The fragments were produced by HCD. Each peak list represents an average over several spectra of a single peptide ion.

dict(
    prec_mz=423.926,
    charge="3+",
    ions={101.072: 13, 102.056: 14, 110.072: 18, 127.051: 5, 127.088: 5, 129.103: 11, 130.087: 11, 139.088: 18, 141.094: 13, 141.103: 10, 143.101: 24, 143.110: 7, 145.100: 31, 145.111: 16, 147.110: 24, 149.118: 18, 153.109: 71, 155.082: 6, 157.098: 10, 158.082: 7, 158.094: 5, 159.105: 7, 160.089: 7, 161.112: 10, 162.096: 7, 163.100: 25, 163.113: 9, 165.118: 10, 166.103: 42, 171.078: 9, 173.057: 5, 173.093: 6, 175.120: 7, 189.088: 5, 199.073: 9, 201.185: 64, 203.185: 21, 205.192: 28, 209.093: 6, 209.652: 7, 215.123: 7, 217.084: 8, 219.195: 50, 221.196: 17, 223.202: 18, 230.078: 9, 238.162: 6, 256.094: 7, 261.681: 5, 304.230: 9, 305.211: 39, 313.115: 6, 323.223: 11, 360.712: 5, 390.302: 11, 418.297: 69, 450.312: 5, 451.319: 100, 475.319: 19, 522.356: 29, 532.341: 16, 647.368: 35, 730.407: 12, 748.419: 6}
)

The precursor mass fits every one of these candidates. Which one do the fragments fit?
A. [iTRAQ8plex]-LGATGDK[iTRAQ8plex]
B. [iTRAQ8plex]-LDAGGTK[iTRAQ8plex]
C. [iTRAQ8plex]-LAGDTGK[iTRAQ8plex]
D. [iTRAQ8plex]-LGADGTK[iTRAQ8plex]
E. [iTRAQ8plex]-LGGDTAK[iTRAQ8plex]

Answer: E
Match counts for b and y ions: 3 for A, 2 for B, 2 for C, 3 for D and 8 for E.

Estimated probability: 99%
Fragment matches:
m/z 230.078: internal-GGD
m/z 261.681: y2++
m/z 305.211: tag ion
m/z 360.712: y4-H2O++
m/z 390.302: a1
m/z 418.297: b1
m/z 451.319: y1
m/z 475.319: b2
m/z 522.356: y2
m/z 532.341: b3
m/z 647.368: b4
m/z 730.407: b5-H2O
m/z 748.419: b5